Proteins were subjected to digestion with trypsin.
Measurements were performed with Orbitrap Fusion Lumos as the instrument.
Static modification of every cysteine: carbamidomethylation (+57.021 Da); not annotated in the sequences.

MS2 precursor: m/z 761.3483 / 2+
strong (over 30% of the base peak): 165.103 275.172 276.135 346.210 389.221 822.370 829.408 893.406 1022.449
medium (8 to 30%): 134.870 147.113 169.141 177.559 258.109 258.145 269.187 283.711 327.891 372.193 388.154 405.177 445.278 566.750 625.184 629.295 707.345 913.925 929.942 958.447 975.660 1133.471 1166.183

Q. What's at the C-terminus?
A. K, lysine.

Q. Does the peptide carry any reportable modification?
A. Yes. Modification(s): cyclisation to pyroglutamate on the N-terminus and oxidation on M9.

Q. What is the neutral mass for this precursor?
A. (m/z − 1.00728) × 2 = 1520.682 Da.

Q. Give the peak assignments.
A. 147.113 is y1, 258.109 is int(QE), 258.145 is y2-17, 275.172 is y2, 276.135 is int(FQ), 346.210 is y3, 372.193 is b3, 389.221 is int(IFQ), 405.177 is int(FQE), 445.278 is y4, 566.750 is y10-18^2, 629.295 is b5, 707.345 is y6, 822.370 is y7, 829.408 is y8-64, 893.406 is y8, 958.447 is y9-64, 1022.449 is y9, 1133.471 is y10-17

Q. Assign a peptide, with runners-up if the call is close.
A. (pyro)-QIFQEADDM(ox)VAQK
Estimated probability: 99%

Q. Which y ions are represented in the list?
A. y1, y2, y3, y4, y6, y7, y8 and y9.

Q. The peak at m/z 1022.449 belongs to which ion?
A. The peak at m/z 1022.449 is y9: the last 9 residues (EADDMVAQK), charge 1+.